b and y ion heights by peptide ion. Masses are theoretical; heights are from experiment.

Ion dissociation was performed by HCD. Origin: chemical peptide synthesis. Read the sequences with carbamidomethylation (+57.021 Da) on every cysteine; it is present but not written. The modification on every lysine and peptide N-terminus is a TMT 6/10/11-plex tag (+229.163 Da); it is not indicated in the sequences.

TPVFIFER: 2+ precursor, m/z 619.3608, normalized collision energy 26
175.12	569	y1
304.16	40	y2
331.22	939	b1
451.23	40	y3
454.26	30	y7++
527.34	90	b3
564.31	30	y4
674.41	230	b4
711.38	40	y5
787.49	310	b5
810.45	10	y6
907.50	999	y7
934.56	140	b6
1063.60	380	b7

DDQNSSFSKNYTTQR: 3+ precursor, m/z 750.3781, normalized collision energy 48
175.12	659	y1
253.14	30	y4++
303.18	120	y2
345.20	480	b1
404.23	120	y3
460.22	999	b2
505.27	80	y4
588.28	330	b3
668.34	80	y5
702.33	200	b4
734.38	30	b9++
774.40	10	y11++
782.38	70	y6
789.36	80	b5
791.40	40	b10++
876.39	90	b6
1023.46	30	b7
1110.49	40	b8

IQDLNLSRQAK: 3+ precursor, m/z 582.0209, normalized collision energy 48
343.25	480	b1
366.24	30	y4++
376.28	440	y1
409.76	30	y5++
447.31	370	y2
466.30	20	y6++
471.31	230	b2
523.32	20	y7++
575.37	160	y3
579.86	120	y8++
585.35	80	b8++
586.34	999	b3
637.37	10	y9++
699.42	170	b4
701.40	30	y10++
813.47	220	b5
818.50	10	y5
926.55	20	b6
931.59	10	y6
1013.58	20	b7
1045.63	10	y7
1158.72	10	y8

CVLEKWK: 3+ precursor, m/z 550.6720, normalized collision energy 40
376.28	999	y1
390.20	853	b1
460.31	437	y3++
489.27	479	b2
524.83	146	y4++
544.83	291	b5++
562.36	603	y2
581.37	437	y5++
602.35	416	b3
630.91	437	y6++
637.87	104	b6++
731.40	541	b4
919.61	125	y3
1048.66	125	y4
1161.74	104	y5

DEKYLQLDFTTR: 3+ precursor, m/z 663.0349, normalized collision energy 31
175.12	220	y1
276.17	30	y2
345.20	180	b1
377.21	20	y3
416.25	80	b3++
474.24	60	b2
497.78	170	b4++
524.28	609	y4
554.33	230	b5++
618.36	270	b6++
639.31	70	y5
674.90	100	b7++
732.41	999	b8++
752.39	90	y6
757.43	90	y10++
805.95	130	b9++
821.95	150	y11++
856.47	90	b10++
880.45	160	y7
906.99	110	b11++
993.54	50	y8
994.56	50	b4
1107.65	10	b5
1156.60	40	y9